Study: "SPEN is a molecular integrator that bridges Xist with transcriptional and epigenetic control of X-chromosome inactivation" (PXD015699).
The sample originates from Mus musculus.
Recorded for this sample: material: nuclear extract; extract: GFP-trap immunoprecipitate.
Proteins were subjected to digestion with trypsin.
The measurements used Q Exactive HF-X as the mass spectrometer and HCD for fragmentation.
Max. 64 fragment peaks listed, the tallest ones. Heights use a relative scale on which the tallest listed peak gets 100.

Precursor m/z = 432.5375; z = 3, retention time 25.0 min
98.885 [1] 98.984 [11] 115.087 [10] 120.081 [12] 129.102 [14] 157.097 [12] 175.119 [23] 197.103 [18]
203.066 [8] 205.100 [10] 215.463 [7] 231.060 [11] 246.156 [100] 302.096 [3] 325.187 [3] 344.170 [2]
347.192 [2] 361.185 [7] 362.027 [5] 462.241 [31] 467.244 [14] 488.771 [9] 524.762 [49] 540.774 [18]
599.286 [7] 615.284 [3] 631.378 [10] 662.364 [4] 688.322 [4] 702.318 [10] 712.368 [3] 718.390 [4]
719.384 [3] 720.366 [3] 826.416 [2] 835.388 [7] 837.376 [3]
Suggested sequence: DDAAPNLHSEAR
ID confidence: 0.99
Modified residues: none
Formula: C52H82N18O21
Explained intensity: 54%
Bonds covered: 8 of 11
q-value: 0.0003
From protein: Protein cordon-bleu (Cobl, Q5NBX1)
Protein's organism: Mus musculus
Fragment matches: y2 (246.156), y10-NH3++ (524.762), y8++ (462.241), y1 (175.119), b2 (231.060), a2 (203.066), y5 (599.286), b3 (302.096), y6 (712.368), int(PNL) (325.187), y7 (826.416)